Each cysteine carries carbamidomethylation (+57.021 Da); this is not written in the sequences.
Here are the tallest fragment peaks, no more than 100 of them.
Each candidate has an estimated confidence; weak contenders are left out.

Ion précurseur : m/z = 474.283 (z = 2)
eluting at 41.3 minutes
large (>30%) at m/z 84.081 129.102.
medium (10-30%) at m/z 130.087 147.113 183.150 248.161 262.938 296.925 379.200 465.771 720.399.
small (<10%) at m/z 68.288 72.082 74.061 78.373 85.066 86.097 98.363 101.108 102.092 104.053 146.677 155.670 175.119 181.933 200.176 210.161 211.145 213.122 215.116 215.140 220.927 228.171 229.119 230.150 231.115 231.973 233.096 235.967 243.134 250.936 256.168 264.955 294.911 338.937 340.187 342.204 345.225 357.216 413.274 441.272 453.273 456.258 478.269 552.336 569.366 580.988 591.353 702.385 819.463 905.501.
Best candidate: KVELVMTK - near certain
Theoretical neutral mass: 946.5521 Da
Explained intensity: 76%
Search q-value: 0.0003
Neutral mass: 946.551 Da
Explained peaks: 147.113 y1, 248.161 y2, 379.200 y3, 478.269 y4, 591.353 y5, 720.399 y6, 819.463 y7, 228.171 b2, 357.216 b3, 569.366 b5, 129.102 y1-H2O, 130.087 y1-NH3, 230.150 y2-H2O, 702.385 y6-H2O, 210.161 b2-H2O, 211.145 b2-NH3, 340.187 b3-NH3, 453.273 b4-NH3, 552.336 b5-NH3, 101.108 a1, 200.176 a2, 465.771 precursor-NH3(2+), 342.204 VEL internal, 441.272 VELV internal, 72.082 Imm-V, 74.061 Imm-T, 84.081 Imm-K-NH3, 86.097 Imm-L/I, 104.053 Imm-M

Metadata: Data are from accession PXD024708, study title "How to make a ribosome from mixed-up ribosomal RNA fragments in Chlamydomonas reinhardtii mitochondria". Sample organism: Chlamydomonas reinhardtii. Methanol/ammonium acetate precipitation, DTT reduction, iodoacetamide alkylation, trypsin digestion; nanoLC (C18, 160 min gradient) on Q Exactive Plus, positive mode DDA, HCD top10. The proteins were cleaved with trypsin.